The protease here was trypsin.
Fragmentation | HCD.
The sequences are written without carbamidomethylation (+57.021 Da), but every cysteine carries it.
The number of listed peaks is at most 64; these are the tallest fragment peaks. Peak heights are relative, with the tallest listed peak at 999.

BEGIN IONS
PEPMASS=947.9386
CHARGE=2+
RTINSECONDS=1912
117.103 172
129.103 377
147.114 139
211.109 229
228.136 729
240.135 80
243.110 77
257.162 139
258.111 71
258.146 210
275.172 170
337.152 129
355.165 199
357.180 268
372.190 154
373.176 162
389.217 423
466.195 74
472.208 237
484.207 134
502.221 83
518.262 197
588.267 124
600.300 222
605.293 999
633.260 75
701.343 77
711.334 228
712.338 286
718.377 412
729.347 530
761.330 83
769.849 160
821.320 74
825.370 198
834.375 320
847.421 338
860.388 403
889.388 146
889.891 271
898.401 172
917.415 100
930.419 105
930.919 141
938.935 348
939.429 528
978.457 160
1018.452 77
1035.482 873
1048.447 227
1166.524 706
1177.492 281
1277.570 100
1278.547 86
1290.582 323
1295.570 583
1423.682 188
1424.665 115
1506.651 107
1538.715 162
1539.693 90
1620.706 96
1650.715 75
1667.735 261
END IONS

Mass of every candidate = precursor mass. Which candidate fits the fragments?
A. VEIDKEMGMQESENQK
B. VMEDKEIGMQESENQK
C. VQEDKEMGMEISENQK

Answer: C
In terms of matched b and y ions, the counts are 9 for A, 9 for B and 28 for C.

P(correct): 99%
Fragment ions: y5+ = 605.293; y9+ = 1035.482; b2+ = 228.136; y10+ = 1166.524; y11+ = 1295.570; b6+ = 729.347; precursor-NH3++ = 939.429; y3+ = 389.217; y6+ = 718.377; b7+ = 860.388; y1-H2O+ = 129.103; precursor-H2O++ = 938.935; y7+ = 847.421; b11+ = 1290.582; y14++ = 834.375; y12++ = 712.338; b10+ = 1177.492; y15-NH3++ = 889.891; b3+ = 357.180; y14+ = 1667.735; b4+ = 472.208; b2-NH3+ = 211.109; b6-H2O+ = 711.334; b9+ = 1048.447; b5+ = 600.300; y2-NH3+ = 258.146; int EDK-H2O = 355.165; y14-H2O++ = 825.370; y4+ = 518.262; y15++ = 898.401; y2+ = 275.172; int EDK = 373.176; y13++ = 769.849; y8+ = 978.457; y3-NH3+ = 372.190; y15-H2O++ = 889.388; y2-H2O+ = 257.162; y1+ = 147.114; y5-NH3+ = 588.267; b13+ = 1506.651; b8+ = 917.415; y11-H2O+ = 1277.570; b14+ = 1620.706; y11-NH3+ = 1278.547; int EDKE = 502.221; y13-NH3++ = 761.330; y6-NH3+ = 701.343; int NQ = 243.110; y9-NH3+ = 1018.452; y14-NH3+ = 1650.715; int QE = 258.111